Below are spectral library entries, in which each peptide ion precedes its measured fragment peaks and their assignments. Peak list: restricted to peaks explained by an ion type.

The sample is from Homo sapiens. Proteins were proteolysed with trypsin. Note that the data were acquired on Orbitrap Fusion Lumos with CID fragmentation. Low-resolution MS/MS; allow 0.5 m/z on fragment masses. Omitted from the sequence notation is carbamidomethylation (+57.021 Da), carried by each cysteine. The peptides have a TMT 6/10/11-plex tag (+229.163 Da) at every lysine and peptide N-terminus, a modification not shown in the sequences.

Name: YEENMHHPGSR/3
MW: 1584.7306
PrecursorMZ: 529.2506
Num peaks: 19
175.1 3 y1
345.9 13 y6++
416.1 100 y4
417.2 13 y4 isotope
517.4 40 b6++
522.3 8 b2
523.4 16 precursor-H2O+++
553.3 26 y5
554.2 7 y5 isotope
585.8 38 b7++
651.3 3 b3
690.4 12 y6
691.3 3 y6 isotope
765.3 20 b4
896.5 30 b5
897.4 9 b5 isotope
1033.6 14 b6
1034.6 6 b6 isotope
1170.6 3 b7
Est. probability: 0.99

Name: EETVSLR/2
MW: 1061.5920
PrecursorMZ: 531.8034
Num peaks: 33
175.1 37 y1
270.2 2 y2-H2O
271.2 13 y2-NH3
288.2 8 y2
331.2 12 a1
358.1 19 y3-NH3
359.2 32 b1
375.2 9 y3
376.3 3 y3 isotope
460.2 7 a2
474.4 14 y4
488.2 54 b2
489.2 4 b2 isotope
522.8 91 precursor-H2O++
557.3 3 y5-H2O
561.3 3 a3
571.2 7 b3-H2O
575.3 55 y5
576.3 5 y5 isotope
589.3 39 b3
590.4 3 b3 isotope
670.3 11 b4-H2O
686.3 5 y6-H2O
688.4 77 b4
704.4 38 y6
705.3 6 y6 isotope
747.4 4 a5
775.3 100 b5
776.4 7 b5 isotope
870.5 46 b6-H2O
871.6 5 b6-H2O isotope
888.5 45 b6
889.6 4 b6 isotope
Est. probability: 0.99

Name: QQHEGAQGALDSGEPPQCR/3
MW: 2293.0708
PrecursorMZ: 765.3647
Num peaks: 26
486.2 3 b2
504.9 28 b7++
533.4 31 b8++
560.2 8 y4
568.7 37 b9++
623.4 6 b3
625.6 38 b10++
657.3 100 y5
658.3 41 y5 isotope
682.8 40 b11++
707.9 5 y13++
717.7 22 b12-H2O++ or b12-NH3++
726.6 32 b12++
746.3 15 b13-H2O++ or b13-NH3++
752.3 3 b4
786.3 6 y6
819.3 76 b14++
843.3 12 y7
844.4 7 y7 isotope
880.5 5 b6
930.5 21 y8
931.5 11 y8 isotope
1045.5 17 y9
1158.6 7 y10
1159.4 6 y10 isotope
1286.5 3 y12
Est. probability: 0.99

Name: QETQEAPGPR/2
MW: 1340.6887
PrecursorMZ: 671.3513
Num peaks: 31
255.1 7 y2-NH3
312.2 3 y3-NH3
330.2 5 a1
358.2 14 b1
409.3 25 y4-NH3
426.3 20 y4
459.2 6 a2
480.3 8 y5-NH3
487.3 26 b2
488.1 3 b2 isotope
497.3 86 y5
498.2 11 y5 isotope
560.3 2 a3
588.2 8 b3
626.3 3 y6
662.2 29 precursor-H2O++
688.4 2 a4
698.2 2 b4-H2O
716.2 13 b4
717.2 4 b4 isotope
754.2 9 y7
845.5 100 b5
855.4 28 y8
856.4 4 y8 isotope
898.5 4 b6-H2O
916.4 58 b6
917.6 5 b6 isotope
966.4 3 y9-H2O
984.7 31 y9
1070.6 6 b8
1167.6 3 b9
Est. probability: 0.99